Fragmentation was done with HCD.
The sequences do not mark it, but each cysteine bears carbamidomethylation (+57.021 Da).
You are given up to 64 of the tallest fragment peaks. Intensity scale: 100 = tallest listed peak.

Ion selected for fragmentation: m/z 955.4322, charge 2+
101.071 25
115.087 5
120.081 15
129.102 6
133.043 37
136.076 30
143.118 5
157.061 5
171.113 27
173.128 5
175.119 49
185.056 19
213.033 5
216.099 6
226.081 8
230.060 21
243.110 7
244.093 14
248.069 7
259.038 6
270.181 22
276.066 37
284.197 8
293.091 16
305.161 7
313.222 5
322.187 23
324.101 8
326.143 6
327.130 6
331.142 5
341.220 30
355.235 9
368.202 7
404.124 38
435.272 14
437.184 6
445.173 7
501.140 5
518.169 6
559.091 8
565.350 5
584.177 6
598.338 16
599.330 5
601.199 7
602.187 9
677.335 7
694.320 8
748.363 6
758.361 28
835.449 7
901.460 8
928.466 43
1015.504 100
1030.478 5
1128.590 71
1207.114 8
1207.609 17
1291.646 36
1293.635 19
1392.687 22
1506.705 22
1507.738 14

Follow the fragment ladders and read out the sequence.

The uncharged mass of the precursor at m/z 955.4322 (2+) is 1908.850 Da.

y series (read from the C-terminus; start 19.018, water plus a proton):
y1 175.119: +156.101 = R
y2 322.187: +147.068 = F
y3 435.272: +113.085 = L/I
y4 598.338: +163.066 = Y
y5 758.361: +160.023 = C(+57.02)
y7 928.466: +170.105 = possibly A + V, or G + L/I (order not shown)
y8 1015.504: +87.038 = S
y9 1128.590: +113.086 = L/I
y10 1291.646: +163.056 = Y
y11 1392.687: +101.041 = T
Going from the last y ion to the whole peptide (MH+): 517.17 = a gap (residues unknown)

b ions, from the N-terminus, starting at a proton (1.007):
b2 276.066: +275.059 = possibly C(+57.02) + D (order not shown)
b3 404.124: +128.058 = Q
b4 518.169: +114.045 = N

These singly charged ions give only part of the sequence: {275.059}QNTYLS{170.105}CYLFR. L = Leu or Ile.

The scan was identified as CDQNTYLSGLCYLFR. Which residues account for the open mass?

275.059: C(+57.02)D, 275.058 by calculation
170.105: GL, 170.106 by calculation
Calculated mass 1908.850 Da; observed 1908.850 Da.

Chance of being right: 0.99
Fragment matches: 175.12 [y1], 322.19 [y2], 435.27 [y3], 598.34 [y4], 758.36 [y5], 928.47 [y7], 1015.50 [y8], 1128.59 [y9], 1291.65 [y10], 1392.69 [y11], 276.07 [b2], 404.12 [b3], 518.17 [b4], 305.16 [y2-NH3], 501.14 [b4-NH3], 601.20 [b5-H2O], 602.19 [b5-NH3], 133.04 [a1], 248.07 [a2], 143.12 [int GL-CO], 171.11 [int GL], 216.10 [int NT], 243.11 [int QN], 244.09 [int DQ], 324.10 [int CY], 331.14 [int GLC], 437.18 [int LCY], 101.07 [immonium Q], 120.08 [immonium F], 136.08 [immonium Y]